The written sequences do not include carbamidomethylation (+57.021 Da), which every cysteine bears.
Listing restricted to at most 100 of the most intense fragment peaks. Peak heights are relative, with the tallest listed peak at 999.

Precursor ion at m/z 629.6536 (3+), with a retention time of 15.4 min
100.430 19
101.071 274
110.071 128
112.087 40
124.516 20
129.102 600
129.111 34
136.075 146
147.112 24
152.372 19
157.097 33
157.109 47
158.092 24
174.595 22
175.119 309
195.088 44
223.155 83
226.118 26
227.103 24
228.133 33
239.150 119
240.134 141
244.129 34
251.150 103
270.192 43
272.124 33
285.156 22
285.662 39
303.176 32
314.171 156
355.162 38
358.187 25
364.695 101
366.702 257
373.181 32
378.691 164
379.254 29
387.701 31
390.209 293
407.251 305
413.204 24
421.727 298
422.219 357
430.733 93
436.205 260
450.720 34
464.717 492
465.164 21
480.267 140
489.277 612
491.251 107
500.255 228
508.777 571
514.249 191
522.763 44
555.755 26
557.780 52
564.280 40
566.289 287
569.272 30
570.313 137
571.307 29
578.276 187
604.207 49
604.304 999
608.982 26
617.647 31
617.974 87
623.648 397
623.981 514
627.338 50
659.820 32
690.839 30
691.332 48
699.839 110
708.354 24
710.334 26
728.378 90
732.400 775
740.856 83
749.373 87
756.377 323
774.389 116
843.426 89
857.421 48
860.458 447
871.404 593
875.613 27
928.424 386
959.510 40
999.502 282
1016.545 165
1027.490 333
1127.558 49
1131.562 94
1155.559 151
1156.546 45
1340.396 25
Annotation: 101.07 = imm(Q), 110.07 = imm(H), 112.09 = imm(R-NH3), 129.10 = int. GV-CO, 129.11 = a(1), 136.08 = imm(Y), 157.10 = int. GV, 157.11 = y(1)-H2O, 158.09 = y(1)-NH3, 175.12 = y(1), 223.16 = int. LH-CO, 228.13 = int. VQ, 244.13 = int. KD, 251.15 = int. LH, 270.19 = b(2), 272.12 = int. N(deam)GV, 285.16 = int. GVQ, 285.66 = b(4)^2, 303.18 = y(2), 314.17 = b(5)^2, 358.19 = y(6)-NH3^2, 366.70 = y(6)^2, 373.18 = y(3)-NH3, 378.69 = b(6)^2, 379.25 = a(3), 390.21 = y(3), 407.25 = b(3), 421.73 = y(7)-H2O^2, 422.22 = y(7)-NH3^2, 430.73 = y(7)^2, 436.21 = b(7)^2, 464.72 = b(8)^2, 480.27 = y(8)^2, 489.28 = y(4), 508.78 = y(9)^2, 514.25 = b(9)^2, 557.78 = y(10)-NH3^2, 566.29 = y(10)^2, 569.27 = b(10)-H2O^2, 570.31 = b(4), 578.28 = b(10)^2, 604.30 = y(5), 623.65 = prec-H2O^3, 623.98 = prec-NH3^3, 627.34 = b(5), 690.84 = b(12)-H2O^2, 691.33 = b(12)-NH3^2, 699.84 = b(12)^2, 728.38 = a(6), 732.40 = y(6), 740.86 = y(13)^2, 749.37 = b(13)^2, 756.38 = b(6), 843.43 = y(7)-NH3, 860.46 = y(7), 871.40 = b(7), 928.42 = b(8), 999.50 = a(9), 1016.55 = y(9), 1027.49 = b(9), 1127.56 = a(10), 1155.56 = b(10)
Top hit: RLHYGEN(deam)GVQKDVSQR
Confidence: high, 99%
Molecular formula: C79H127N27O27; Calculated mass: 1885.9395 Da; Share of listed intensity explained: 88%; Protein match: Semenogelin-1 (SEMG1, P04279); Residues: 357-372; Observed mass: 1885.939 Da

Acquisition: Organism: Homo sapiens. Experimental condition: material: ejaculated spermatozoa. For digestion, trypsin was used. Fragmented using HCD.